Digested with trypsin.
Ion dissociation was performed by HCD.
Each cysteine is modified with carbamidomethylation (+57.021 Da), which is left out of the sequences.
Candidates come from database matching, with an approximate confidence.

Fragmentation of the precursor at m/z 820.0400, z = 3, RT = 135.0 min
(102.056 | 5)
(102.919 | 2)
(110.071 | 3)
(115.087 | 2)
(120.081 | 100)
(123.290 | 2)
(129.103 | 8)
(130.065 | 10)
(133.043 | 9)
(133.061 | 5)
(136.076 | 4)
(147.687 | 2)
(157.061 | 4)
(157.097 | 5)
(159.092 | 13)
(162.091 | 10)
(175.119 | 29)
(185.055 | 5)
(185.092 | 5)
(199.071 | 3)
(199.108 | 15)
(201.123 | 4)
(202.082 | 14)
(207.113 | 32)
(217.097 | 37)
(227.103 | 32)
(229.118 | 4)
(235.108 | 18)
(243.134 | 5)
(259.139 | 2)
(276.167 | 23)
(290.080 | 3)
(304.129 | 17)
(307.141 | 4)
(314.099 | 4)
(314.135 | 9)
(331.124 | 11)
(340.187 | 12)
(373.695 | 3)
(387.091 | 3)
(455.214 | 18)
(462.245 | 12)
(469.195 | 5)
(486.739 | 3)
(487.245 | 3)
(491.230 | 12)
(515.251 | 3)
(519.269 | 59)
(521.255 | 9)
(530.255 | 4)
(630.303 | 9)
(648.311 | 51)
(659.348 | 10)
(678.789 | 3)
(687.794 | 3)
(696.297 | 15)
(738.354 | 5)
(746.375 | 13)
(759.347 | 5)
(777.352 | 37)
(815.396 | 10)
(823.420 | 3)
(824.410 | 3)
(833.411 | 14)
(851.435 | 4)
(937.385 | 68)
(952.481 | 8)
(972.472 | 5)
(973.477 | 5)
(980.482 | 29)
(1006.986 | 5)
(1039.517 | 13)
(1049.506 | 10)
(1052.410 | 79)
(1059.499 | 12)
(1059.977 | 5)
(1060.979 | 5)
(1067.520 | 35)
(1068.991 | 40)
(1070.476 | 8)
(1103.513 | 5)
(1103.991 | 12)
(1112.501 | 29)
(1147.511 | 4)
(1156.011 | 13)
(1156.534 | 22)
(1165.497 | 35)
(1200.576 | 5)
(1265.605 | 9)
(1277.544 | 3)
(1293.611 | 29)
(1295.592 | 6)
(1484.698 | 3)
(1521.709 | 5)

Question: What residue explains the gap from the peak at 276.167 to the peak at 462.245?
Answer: Subtraction gives 186.078, which matches the residue mass of tryptophan (W) (186.079).

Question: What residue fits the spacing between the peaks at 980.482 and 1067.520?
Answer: It works out to 87.038, which fits serine (S) (residue mass 87.032).

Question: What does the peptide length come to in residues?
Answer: The peptide has 20 residues.

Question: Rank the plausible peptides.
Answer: FSSPYRIESPELDCEEGWTR [high, 99%]

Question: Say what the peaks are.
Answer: 120.08 [Imm-F] | 1052.41 [y8] | 937.39 [y7] | 519.27 [y4] | 648.31 [y5] | 1068.99 [y17^2] | 217.10 [b2-18] | 777.35 [y6] | 1067.52 [b9] | 1165.50 [y9] | 207.11 [a2] | 227.10 [int. PE] | 175.12 [y1] | 1293.61 [b11] | 980.48 [b8] | 1112.50 [y18^2] | 276.17 [y2] | 455.21 [int. PELD] | 235.11 [b2] | 304.13 [b3-18] | 199.11 [int. PE-28] | 696.30 [y11^2] | 1039.52 [a9] | 159.09 [Imm-W] | 1156.01 [y19^2] | 1103.99 [y18-17^2] | 340.19 [int. PEL] | 462.25 [y3] | 659.35 [int. PYRIE] | 1049.51 [b9-18] | 314.14 [int. ESP] | 133.04 [Imm-C(cam)] | 630.30 [y5-18] | 1521.71 [b13] | 1103.51 [y18-18^2] | 157.10 [int. SP-28] | 738.35 [b6] | 469.20 [y7^2] | 759.35 [y6-18] | 1059.98 [y17-18^2] | 185.09 [int. SP] | 243.13 [int. IE] | 102.06 [Imm-E] | 136.08 [Imm-Y] | 1147.51 [y19-17^2] | 229.12 [int. LD] | 851.44 [b7] | 201.12 [int. LD-28] | 687.79 [y11-17^2] | 290.08 [int. CE] | 259.14 [y2-17]

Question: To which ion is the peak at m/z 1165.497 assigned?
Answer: m/z 1165.497 is assigned as y9, that is, the last 9 residues (LDCEEGWTR), charge 1+.

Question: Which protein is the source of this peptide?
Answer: Interferon-induced protein with tetratricopeptide repeats 2 (IFIT2, P09913), residues 127 to 146.

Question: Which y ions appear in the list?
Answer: y1, y2, y3, y4, y5, y6, y7, y8, y9, y11, y17, y18 and y19.

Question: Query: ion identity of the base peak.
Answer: The signal at m/z 120.081 is annotated Imm-F: the immonium ion of phenylalanine.